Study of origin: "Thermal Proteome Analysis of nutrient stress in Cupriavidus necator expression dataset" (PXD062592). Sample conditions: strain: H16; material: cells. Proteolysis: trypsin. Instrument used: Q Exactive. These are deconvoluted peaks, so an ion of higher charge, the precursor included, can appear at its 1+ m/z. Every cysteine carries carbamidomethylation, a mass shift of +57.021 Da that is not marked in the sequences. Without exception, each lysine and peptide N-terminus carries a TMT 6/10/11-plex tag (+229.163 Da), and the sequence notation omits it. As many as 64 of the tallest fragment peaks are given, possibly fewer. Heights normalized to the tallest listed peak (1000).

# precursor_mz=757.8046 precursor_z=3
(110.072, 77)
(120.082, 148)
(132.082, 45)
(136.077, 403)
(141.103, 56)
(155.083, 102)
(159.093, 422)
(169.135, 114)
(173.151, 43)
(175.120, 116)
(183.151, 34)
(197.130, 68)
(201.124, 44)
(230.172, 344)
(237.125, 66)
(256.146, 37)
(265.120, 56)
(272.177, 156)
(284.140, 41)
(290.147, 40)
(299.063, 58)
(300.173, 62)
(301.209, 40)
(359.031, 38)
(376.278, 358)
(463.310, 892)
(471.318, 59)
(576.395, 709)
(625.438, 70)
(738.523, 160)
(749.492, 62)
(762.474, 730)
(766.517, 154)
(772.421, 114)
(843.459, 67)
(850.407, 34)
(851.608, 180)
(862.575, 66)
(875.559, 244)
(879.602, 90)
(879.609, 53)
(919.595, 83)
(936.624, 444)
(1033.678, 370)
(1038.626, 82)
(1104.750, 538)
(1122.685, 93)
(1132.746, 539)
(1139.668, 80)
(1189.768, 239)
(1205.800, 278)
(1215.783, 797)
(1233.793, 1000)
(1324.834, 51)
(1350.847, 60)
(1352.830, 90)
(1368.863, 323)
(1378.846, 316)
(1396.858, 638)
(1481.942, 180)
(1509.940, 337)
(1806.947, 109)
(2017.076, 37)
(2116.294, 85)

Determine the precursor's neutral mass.
Result 2270.392 Da; calc: (m/z − 1.00728) × 3.

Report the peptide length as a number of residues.
It has 16 residues.

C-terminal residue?
K (lysine).

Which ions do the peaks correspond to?
376.278 → y1
463.310 → y2
576.395 → y3
762.474 → y4
875.559 → y5
1038.626 → y6
1139.668 → y7
301.209 → b1
766.517 → b5
879.602 → b6
936.624 → b7
1033.678 → b8
1132.746 → b9
1233.793 → b10
1396.858 → b11
1509.940 → b12
749.492 → b5-NH3
862.575 → b6-NH3
919.595 → b7-NH3
1215.783 → b10-H2O
1378.846 → b11-H2O
738.523 → a5
851.608 → a6
1104.750 → a9
1205.800 → a10
1368.863 → a11
1481.942 → a12
155.083 → internal GP
169.135 → internal PV-CO
197.130 → internal PV
201.124 → internal VT
237.125 → internal TY-CO
265.120 → internal TY
272.177 → internal LW-CO
300.173 → internal LW
136.077 → Y immonium
159.093 → W immonium
230.172 → cleaved tag

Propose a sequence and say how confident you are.
- ARPVLIGPVTYLWLSK 99%

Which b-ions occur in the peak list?
b1, b5, b6, b7, b8, b9, b10, b11 and b12.

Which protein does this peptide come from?
5-methyltetrahydropteroyltriglutamate--homocysteine methyltransferase (metE, Q0K0V6), residues 152 to 167.

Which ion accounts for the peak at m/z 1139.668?
The signal at m/z 1139.668 is annotated y7: the last 7 residues (TYLWLSK), charge 1+.

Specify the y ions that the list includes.
y1, y2, y3, y4, y5, y6 and y7.